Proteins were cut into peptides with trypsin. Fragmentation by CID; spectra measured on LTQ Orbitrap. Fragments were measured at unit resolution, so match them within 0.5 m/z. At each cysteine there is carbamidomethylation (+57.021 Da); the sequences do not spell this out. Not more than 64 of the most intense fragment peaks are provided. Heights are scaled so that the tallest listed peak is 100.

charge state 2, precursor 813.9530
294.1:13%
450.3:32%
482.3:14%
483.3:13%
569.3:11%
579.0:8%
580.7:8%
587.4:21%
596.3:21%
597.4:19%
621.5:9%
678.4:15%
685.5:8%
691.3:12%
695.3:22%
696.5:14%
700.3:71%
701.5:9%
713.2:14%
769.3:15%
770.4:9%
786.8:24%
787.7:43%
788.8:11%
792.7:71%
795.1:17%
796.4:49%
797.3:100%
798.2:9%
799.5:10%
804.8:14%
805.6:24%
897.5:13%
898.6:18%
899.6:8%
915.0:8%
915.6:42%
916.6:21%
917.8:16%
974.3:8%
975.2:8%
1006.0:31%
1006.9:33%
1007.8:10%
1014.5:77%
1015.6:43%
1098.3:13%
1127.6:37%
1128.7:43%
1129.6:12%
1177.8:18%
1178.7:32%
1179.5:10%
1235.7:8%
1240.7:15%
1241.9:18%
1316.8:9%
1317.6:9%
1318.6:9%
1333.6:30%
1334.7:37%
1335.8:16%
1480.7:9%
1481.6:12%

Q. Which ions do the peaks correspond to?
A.
294.1  y2
450.3  y4
482.3  b5-H2O
569.3  y5-H2O
587.4  y5
596.3  b6-NH3
695.3  b7-NH3
700.3  y6 or y13²⁺
787.7  y7
788.8  y7 13C
804.8  precursor-H2O²⁺
897.5  y8-H2O
915.6  y8
916.6  y8 13C
1014.5  y9
1015.6  y9 13C
1127.6  y10
1177.8  b11
1240.7  y11
1316.8  b13-NH3
1333.6  b13
1480.7  b14

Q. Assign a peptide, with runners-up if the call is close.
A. NNGTLLVQSLHGVFK
How sure: 0.99